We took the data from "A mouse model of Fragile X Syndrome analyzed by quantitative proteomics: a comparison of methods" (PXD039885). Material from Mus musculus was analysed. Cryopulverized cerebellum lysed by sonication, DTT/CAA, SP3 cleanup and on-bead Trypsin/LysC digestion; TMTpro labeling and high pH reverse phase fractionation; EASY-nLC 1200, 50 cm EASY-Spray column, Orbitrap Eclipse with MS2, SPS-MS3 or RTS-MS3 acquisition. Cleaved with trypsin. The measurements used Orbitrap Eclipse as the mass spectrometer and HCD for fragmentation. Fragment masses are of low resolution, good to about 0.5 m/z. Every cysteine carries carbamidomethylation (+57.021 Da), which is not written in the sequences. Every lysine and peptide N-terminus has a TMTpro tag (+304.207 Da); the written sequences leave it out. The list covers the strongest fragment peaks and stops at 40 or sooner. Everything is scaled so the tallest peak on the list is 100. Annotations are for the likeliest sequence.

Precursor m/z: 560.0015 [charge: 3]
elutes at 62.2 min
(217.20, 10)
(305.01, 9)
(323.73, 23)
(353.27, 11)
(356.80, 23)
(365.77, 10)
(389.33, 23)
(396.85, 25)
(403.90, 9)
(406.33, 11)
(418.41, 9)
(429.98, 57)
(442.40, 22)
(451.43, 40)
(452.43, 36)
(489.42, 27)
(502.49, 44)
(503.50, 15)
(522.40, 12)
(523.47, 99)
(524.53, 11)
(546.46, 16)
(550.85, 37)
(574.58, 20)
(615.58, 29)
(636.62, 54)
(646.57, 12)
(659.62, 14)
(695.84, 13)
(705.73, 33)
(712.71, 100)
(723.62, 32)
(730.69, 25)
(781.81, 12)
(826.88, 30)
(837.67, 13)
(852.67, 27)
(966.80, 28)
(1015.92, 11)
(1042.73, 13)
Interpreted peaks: y6 at 712.71, b2 at 523.47, b3 at 636.62, y4 at 502.49, b4 at 723.62, y7 at 826.88, y5 at 615.58, b6 at 966.80, b5 at 852.67, y6²⁺ at 356.80, y3 at 389.33, y4 isotope at 503.50, y9 at 1042.73, b2 isotope at 524.53
Peptide: FAISENPLITLR
Probability: 0.99
Modifications: only the fixed ones
Theoretical neutral mass: 1676.9786 Da
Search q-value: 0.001
From protein: Disintegrin and metalloproteinase domain-containing protein 22 (Adam22, Q9R1V6)
Position in protein: 297-308
Precursor neutral mass: 1676.983 Da
Order not fixed by the main ion series: F1-A2, T10-R12